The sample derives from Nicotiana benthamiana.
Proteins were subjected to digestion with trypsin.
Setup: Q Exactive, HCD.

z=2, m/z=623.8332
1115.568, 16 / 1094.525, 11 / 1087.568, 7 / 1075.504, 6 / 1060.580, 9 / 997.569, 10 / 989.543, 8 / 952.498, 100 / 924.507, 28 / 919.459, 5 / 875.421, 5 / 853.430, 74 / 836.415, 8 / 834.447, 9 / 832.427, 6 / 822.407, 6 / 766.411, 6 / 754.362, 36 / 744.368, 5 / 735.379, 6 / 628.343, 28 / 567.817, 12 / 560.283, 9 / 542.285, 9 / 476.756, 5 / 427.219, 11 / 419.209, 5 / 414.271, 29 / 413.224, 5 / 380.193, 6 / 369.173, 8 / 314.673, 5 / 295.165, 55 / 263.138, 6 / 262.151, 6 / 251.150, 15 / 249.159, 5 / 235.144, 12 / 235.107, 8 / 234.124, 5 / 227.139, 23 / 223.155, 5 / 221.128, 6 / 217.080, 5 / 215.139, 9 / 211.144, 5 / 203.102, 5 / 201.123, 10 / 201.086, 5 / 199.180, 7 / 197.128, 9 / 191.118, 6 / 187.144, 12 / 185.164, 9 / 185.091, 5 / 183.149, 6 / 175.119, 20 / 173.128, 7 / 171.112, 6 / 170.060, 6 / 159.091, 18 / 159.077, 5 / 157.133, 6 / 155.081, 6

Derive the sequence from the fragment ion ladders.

At charge 2+, a precursor m/z of 623.8332 gives a neutral mass of 1245.652 Da.

We read the y series from the C-terminus, starting from water plus a proton (19.018):
y2 295.165: +276.147 = a gap that could be L/I + Y
y? 989.543: +694.378 = a gap (residues unknown)
y? 1060.580: +71.037 = A
The whole peptide (MH+) lies 186.08 above the last y ion, matching W

The b-ion series, read from the N-terminus, with a start of 1.007 (one proton):
b? 542.285: +541.278 = a gap (residues unknown)
b? 754.362: +212.077 = a gap that could be D + P
b? 853.430: +99.068 = V
b? 952.498: +99.068 = V
b? 1115.568: +163.070 = Y
From: last b ion; to: whole peptide (MH+ - H2O); difference: 113.08 = L/I

Given the precursor mass, the b ion at 542.285 and the y ion at 989.543 break bonds that are 284.16 apart: a gap that could be Q + R

What the steps support is WA[284.16 Da][212.077 Da]VVYL; they leave the rest open. Mass does not tell L from I, so L stands for either.

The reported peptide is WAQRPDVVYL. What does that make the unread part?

284.16 = QR (calculated 284.160)
212.077 = PD (calculated 212.080)
Whole peptide: calculated 1245.651 Da, measured 1245.652.

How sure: 99%
Peak identities: 952.498 b8, 853.430 b7, 295.165 y2, 754.362 b6, 924.507 a8, 159.091 Imm-W, 1115.568 b9, 235.144 internal VY-CO, 427.219 b7^2+, 1060.580 y9, 542.285 b4, 989.543 y8, 836.415 b7-NH3, 369.173 b6-NH3^2+, 1087.568 a9, 263.138 internal VY, 476.756 b8^2+